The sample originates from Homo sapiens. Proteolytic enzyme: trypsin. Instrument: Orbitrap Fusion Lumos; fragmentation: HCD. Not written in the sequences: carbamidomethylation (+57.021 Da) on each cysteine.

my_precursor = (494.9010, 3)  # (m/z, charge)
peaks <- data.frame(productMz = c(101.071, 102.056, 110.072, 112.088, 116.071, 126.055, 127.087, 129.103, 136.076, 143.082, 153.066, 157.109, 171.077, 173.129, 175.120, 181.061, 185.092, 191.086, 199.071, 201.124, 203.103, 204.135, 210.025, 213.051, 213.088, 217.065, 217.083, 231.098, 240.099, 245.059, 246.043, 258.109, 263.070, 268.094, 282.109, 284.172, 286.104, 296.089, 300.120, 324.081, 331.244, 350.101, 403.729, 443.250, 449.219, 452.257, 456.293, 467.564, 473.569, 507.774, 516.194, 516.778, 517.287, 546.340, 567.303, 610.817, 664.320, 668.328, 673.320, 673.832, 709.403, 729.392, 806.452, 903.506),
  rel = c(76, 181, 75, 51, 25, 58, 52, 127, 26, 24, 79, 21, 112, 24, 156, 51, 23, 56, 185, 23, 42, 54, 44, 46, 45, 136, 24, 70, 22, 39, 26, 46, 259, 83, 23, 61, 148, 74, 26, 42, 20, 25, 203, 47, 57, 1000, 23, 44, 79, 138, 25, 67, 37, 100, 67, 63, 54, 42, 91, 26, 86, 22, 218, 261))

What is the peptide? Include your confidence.
M[+15.9949]DSTEPPYSQK[+28.0313]R
Conf.: 0.90

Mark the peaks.
101.071: imm(Q)
102.056: imm(E)
112.088: imm(R-NH3)
136.076: imm(Y)
157.109: y1-H2O
175.120: y1
199.071: b2-CH4SO
203.103: internal TE-CO
213.088: internal TE-H2O
231.098: internal TE
245.059: b2-H2O
263.070: b2
286.104: b3-CH4SO
331.244: y2
350.101: b3
403.729: y6++
443.250: y7-H2O++
452.257: y7++
473.569: precursor-CH4SO+++
507.774: y8-H2O++
516.194: b5-CH4SO
516.778: y8++
546.340: y4
567.303: y9++
610.817: y10++
668.328: y11++
709.403: y5
729.392: internal PPYSQK[+28.0313]
806.452: y6
903.506: y7

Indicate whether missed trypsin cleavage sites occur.
No missed cleavages.

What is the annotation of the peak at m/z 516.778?
The annotation at m/z 516.778 is y8++, which stands for the last 8 residues (EPPYSQKR), charge 2+.

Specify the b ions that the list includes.
b2 and b3.

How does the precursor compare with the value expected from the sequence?
Calculation gives m/z 494.9013, hence an error of -0.6 ppm.